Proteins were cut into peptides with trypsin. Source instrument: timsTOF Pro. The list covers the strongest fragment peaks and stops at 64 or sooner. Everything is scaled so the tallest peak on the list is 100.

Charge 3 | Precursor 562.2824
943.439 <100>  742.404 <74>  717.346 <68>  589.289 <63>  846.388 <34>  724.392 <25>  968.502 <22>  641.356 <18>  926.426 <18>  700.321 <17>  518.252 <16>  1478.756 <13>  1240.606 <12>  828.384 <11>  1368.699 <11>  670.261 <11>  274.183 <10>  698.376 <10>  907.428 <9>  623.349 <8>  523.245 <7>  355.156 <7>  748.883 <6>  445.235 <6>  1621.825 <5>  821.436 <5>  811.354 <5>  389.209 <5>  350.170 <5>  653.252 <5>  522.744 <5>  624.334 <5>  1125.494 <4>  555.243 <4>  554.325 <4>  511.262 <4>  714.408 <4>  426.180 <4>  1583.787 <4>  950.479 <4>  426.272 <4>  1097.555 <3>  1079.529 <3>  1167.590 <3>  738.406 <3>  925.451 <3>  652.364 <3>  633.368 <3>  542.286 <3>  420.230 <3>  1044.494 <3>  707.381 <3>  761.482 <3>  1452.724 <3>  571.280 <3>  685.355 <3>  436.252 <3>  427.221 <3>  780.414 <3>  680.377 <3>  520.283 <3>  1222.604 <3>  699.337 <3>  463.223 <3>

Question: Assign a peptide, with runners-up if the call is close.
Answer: TSQKPVTPEQAEDVR (confidence 99%)

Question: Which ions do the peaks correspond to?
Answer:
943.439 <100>[y(8)]  742.404 <74>[b(7)]  717.346 <68>[y(6)]  589.289 <63>[y(5)]  846.388 <34>[y(7)]  724.392 <25>[b(7)-H2O]  968.502 <22>[b(9)]  641.356 <18>[b(6)]  926.426 <18>[n/a]  700.321 <17>[y(6)-NH3]  518.252 <16>[y(4)]  1478.756 <13>[y(13)-H2O]  1240.606 <12>[y(11)]  828.384 <11>[y(7)-H2O]  1368.699 <11>[y(12)]  670.261 <11>[internal PEQAED]  274.183 <10>[y(2)]  698.376 <10>[n/a]  907.428 <9>[n/a]  623.349 <8>[b(6)-H2O]  523.245 <7>[n/a]  355.156 <7>[internal PEQ]  748.883 <6>[y(13)++]  445.235 <6>[b(4)]  1621.825 <5>[n/a]  821.436 <5>[b(8)-H2O]  811.354 <5>[n/a]  389.209 <5>[y(3)]  350.170 <5>[y(6)-H2O++]  653.252 <5>[n/a]  522.744 <5>[y(9)++]  624.334 <5>[b(6)-NH3]  1125.494 <4>[n/a]  555.243 <4>[n/a]  554.325 <4>[n/a]  511.262 <4>[n/a]  714.408 <4>[a(7)]  426.180 <4>[n/a]  1583.787 <4>[y(14)]  950.479 <4>[b(9)-H2O]  426.272 <4>[n/a]  1097.555 <3>[n/a]  1079.529 <3>[b(10)-NH3]  1167.590 <3>[b(11)]  738.406 <3>[n/a]  925.451 <3>[n/a]  652.364 <3>[n/a]  633.368 <3>[n/a]  542.286 <3>[b(5)]  420.230 <3>[b(8)++]  1044.494 <3>[y(9)]  707.381 <3>[n/a]  761.482 <3>[n/a]  1452.724 <3>[n/a]  571.280 <3>[y(5)-H2O]  685.355 <3>[n/a]  436.252 <3>[n/a]  427.221 <3>[n/a]  780.414 <3>[n/a]  680.377 <3>[n/a]  520.283 <3>[n/a]  1222.604 <3>[y(11)-H2O]  699.337 <3>[y(6)-H2O]  463.223 <3>[y(8)-H2O++]

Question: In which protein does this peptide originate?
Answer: GTP-binding protein rhoA (PDIGIT_LOCUS11778, A0A9W4XXX3), residues 228 to 242.